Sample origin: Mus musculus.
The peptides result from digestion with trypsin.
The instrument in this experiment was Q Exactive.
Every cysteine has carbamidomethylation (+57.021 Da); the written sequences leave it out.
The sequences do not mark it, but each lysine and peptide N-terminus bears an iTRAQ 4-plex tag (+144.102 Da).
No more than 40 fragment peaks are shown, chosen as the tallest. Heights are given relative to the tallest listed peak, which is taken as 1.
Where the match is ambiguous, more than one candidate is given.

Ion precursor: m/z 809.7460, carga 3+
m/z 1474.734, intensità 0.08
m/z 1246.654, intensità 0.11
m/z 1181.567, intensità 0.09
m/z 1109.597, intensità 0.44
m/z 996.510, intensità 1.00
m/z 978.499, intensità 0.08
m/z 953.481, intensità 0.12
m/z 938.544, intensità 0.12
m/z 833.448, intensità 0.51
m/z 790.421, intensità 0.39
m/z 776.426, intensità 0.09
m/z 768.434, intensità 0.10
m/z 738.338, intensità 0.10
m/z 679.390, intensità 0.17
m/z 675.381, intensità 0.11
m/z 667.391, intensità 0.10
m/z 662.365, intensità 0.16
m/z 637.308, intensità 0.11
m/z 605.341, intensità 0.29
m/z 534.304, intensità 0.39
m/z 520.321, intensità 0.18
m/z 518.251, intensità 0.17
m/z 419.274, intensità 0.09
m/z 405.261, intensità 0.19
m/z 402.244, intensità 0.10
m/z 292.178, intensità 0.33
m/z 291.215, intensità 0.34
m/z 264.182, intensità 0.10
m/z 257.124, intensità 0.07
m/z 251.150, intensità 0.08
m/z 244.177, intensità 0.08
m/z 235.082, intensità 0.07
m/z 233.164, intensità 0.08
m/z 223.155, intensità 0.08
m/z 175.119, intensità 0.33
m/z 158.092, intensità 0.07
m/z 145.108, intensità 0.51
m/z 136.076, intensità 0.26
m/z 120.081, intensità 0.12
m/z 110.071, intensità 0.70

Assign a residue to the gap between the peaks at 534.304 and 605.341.
The gap is 71.037, which matches alanine (A), residue mass 71.037.

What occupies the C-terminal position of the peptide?
Arginine, R.

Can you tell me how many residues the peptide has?
It contains 20 residues.

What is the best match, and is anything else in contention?
FIEAGQYNNHLYGTSVQSVR (prob. 0.99)

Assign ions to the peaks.
175.119 -> y1; 675.381 -> y6; 776.426 -> y7; 833.448 -> y8; 996.510 -> y9; 1109.597 -> y10; 1246.654 -> y11; 1474.734 -> y13; 292.178 -> b1; 405.261 -> b2; 534.304 -> b3; 605.341 -> b4; 662.365 -> b5; 790.421 -> b6; 953.481 -> b7; 1181.567 -> b9; 158.092 -> y1-NH3; 978.499 -> y9-H2O; 264.182 -> a1; 223.155 -> int HL-CO; 251.150 -> int HL; 257.124 -> int AGQ; 110.071 -> immonium H; 120.081 -> immonium F; 136.076 -> immonium Y; 145.108 -> tag ion